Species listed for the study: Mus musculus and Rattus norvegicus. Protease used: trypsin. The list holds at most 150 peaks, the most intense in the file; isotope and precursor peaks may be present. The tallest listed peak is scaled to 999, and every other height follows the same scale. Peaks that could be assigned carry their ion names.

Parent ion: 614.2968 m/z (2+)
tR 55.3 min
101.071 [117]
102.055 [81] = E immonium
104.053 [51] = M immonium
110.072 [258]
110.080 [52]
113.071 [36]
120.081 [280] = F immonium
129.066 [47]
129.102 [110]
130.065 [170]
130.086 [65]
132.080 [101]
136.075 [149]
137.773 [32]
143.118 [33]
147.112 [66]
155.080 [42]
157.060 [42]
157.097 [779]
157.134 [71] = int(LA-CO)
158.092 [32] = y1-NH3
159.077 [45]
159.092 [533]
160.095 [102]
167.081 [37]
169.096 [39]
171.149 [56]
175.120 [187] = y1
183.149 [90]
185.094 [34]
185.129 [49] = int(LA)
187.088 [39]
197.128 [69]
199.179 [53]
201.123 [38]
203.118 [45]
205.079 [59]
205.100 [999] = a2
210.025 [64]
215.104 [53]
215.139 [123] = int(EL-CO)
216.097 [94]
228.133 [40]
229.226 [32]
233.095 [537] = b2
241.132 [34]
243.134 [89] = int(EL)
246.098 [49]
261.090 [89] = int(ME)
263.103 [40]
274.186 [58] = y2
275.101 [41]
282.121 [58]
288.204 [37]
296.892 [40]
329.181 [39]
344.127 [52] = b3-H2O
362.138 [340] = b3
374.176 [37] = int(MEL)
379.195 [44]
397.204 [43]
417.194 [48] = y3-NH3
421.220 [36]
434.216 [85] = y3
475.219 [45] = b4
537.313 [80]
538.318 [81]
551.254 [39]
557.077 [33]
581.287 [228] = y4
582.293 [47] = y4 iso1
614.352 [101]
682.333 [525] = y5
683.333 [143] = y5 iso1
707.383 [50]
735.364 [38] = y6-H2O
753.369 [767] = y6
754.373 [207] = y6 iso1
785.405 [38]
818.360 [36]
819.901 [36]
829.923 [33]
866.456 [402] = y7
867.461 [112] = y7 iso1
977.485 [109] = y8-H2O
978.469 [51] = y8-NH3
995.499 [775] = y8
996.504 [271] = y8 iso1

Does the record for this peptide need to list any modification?
The answer is yes: carbamidomethylation on C8.

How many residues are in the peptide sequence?
The peptide is 10 residues long.

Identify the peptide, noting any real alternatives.
TMELATFC[+57.0215]VR (prob. 99%)

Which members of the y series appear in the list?
y1, y2, y3, y4, y5, y6, y7 and y8.

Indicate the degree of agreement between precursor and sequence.
m/z (calc) = 614.2967; error = +0.2 ppm.

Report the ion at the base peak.
m/z 205.100 = a2; the first 2 residues (TM), charge 1+, minus CO.